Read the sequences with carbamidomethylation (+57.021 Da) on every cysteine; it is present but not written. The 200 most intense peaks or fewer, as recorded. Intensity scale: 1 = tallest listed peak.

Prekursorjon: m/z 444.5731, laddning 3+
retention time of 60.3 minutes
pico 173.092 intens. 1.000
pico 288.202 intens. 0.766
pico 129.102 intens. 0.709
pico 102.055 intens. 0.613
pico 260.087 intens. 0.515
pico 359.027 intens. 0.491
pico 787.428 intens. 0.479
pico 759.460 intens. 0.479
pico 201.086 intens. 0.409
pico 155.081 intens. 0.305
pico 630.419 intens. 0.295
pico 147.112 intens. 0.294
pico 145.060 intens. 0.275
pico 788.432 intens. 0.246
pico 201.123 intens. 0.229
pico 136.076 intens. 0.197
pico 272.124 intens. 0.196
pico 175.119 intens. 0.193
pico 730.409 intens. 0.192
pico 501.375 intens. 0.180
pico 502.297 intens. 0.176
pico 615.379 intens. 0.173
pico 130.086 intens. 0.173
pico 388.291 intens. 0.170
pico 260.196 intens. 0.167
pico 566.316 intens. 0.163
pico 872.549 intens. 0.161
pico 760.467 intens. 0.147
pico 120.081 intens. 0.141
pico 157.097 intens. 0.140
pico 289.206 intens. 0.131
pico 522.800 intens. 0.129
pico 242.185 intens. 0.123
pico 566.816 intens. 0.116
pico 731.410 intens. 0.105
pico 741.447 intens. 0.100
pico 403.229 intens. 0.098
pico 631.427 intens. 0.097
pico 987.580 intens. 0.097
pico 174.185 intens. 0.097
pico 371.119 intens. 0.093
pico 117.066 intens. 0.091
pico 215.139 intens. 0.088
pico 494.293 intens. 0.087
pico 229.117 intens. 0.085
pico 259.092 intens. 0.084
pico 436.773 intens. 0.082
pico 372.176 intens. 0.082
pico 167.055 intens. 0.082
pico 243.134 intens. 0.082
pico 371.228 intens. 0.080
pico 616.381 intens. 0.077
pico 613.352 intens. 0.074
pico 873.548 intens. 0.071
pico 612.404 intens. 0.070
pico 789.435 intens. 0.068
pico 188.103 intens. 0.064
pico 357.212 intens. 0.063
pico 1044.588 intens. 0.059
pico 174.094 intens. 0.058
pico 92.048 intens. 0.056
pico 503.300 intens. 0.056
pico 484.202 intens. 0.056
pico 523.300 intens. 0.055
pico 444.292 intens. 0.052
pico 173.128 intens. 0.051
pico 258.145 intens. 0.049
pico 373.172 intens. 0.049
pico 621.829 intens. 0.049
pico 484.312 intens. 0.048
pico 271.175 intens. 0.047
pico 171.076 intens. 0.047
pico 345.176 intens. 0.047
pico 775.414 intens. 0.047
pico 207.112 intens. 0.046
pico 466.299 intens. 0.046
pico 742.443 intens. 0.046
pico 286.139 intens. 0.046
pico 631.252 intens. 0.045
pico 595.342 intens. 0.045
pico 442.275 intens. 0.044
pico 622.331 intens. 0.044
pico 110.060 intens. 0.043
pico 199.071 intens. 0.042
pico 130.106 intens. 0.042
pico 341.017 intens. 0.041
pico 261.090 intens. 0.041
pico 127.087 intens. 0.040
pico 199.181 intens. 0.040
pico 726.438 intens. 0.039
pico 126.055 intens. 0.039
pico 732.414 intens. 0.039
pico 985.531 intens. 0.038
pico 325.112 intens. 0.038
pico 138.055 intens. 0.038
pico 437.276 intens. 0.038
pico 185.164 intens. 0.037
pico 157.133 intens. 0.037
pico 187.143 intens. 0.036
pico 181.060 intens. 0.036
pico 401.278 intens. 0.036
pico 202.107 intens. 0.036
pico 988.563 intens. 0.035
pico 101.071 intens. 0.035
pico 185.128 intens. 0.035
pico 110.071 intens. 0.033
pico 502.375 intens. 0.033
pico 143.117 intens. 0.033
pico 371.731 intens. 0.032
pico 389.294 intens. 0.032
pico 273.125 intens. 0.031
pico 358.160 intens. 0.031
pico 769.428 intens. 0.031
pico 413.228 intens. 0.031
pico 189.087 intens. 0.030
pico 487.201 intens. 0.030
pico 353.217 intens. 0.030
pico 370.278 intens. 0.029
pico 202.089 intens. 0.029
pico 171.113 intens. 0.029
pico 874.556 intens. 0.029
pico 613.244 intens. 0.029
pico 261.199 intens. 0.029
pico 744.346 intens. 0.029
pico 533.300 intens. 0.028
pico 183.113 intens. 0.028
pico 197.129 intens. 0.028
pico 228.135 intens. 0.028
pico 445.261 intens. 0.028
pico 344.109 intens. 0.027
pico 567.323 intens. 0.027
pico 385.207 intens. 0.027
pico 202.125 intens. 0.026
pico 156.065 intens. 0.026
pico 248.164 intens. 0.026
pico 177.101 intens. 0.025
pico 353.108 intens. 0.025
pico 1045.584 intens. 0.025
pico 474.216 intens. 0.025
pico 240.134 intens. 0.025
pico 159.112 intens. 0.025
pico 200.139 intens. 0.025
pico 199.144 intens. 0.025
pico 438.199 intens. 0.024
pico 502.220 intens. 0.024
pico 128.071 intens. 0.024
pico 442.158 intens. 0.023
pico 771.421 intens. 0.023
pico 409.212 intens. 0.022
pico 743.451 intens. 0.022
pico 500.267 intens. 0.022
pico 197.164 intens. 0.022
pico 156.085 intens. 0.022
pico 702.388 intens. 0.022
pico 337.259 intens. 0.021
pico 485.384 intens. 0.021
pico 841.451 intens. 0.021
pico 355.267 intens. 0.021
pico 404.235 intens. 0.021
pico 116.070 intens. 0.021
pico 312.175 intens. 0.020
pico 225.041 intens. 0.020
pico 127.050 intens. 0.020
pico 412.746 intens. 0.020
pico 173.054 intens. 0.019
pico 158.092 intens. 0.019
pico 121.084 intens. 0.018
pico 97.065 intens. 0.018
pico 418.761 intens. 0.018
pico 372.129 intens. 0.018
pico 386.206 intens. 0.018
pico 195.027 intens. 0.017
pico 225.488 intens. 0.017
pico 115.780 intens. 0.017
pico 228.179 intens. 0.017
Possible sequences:
- AESGDLEELKIK [0.99]
Precursor error: -0.4 ppm | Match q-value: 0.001 | Measured neutral mass: 1330.697 Da | Cleavage: one end was not made by the enzyme
Labelled peaks: y1 at 147.112; y2 at 260.196; y3 at 388.291; y4 at 501.375; y5 at 630.419; y6 at 759.460; y7 at 872.549; y7(2+) at 436.773; y8 at 987.580; y8(2+) at 494.293; y9 at 1044.588; y9(2+) at 522.800; y10(2+) at 566.316; b2 at 201.086; y1-18 at 129.102; y1-17 at 130.086; y2-18 at 242.185; y3-18 at 370.278; y5-18 at 612.404; y6-18 at 741.447; y6-18(2+) at 371.228; y11-18(2+) at 621.829; b5-18 at 442.158; a2 at 173.092; int(SGD) at 260.087; int(GDL) at 286.139; int(DLE) at 358.160; int(LEE) at 372.176; int(SGDL) at 373.172; int(ELKI) at 484.312; int(DLEE) at 487.201; int(EELK) at 500.267; imm(E) at 102.055; y1-18 13C at 130.106; a2 13C at 174.094; b2 13C at 202.089; int(SGD) 13C at 261.090; y2 13C at 261.199; y6-18(2+) 13C at 371.731; y3 13C at 389.294; y7(2+) 13C at 437.276; y4 13C at 502.375; y9(2+) 13C at 523.300; y10(2+) 13C at 566.816; y11-18(2+) 13C at 622.331; y5 13C at 631.427; y6 13C at 760.467; y7 13C at 873.548; y7 13C2 at 874.556; y9 13C at 1045.584

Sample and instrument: Sample details: organism: bacterioplankton community (unclassified bacteria); material: seawater, 0.2-3 µm filter fraction (free-living bacteria); setting: coastal North Sea, 1 m depth, spring phytoplankton bloom; time: sampling day 7; time of day: 9 pm (late); fraction: gel slice 19. Protease used: trypsin. Acquisition: HCD on Q Exactive.